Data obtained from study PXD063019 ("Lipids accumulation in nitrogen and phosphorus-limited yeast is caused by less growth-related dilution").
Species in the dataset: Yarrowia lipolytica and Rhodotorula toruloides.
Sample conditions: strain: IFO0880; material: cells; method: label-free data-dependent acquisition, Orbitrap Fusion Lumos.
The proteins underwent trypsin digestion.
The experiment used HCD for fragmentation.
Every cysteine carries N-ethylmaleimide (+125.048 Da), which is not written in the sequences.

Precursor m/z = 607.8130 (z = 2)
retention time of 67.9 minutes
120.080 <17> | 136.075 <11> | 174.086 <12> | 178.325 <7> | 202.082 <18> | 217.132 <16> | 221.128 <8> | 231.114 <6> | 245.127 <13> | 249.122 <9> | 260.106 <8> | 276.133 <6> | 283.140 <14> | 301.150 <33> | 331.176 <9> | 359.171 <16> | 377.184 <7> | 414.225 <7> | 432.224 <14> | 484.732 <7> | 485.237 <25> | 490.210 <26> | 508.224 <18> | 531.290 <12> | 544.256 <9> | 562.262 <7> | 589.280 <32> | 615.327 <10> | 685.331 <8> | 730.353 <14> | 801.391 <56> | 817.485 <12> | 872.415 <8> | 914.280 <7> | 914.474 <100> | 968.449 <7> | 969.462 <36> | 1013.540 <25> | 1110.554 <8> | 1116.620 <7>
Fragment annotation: 615.327 y(4), 730.353 y(5) +D, 801.391 y(6) +A, 914.474 y(7) +L, 1013.540 y(8) +V, 202.082 b(2) +NS, 301.150 b(3) +V, 283.140 b(3)-18, 174.086 a(2)
Top candidate: NSVLADCLVR - very strong, 99%
Chemical formula: C51H87N15O17S; Monoisotopic mass: 1213.6125 Da; Matched intensity: 43%; Bonds covered: 5 of 9; Stretches of unproven order: N1-S2, C7-R10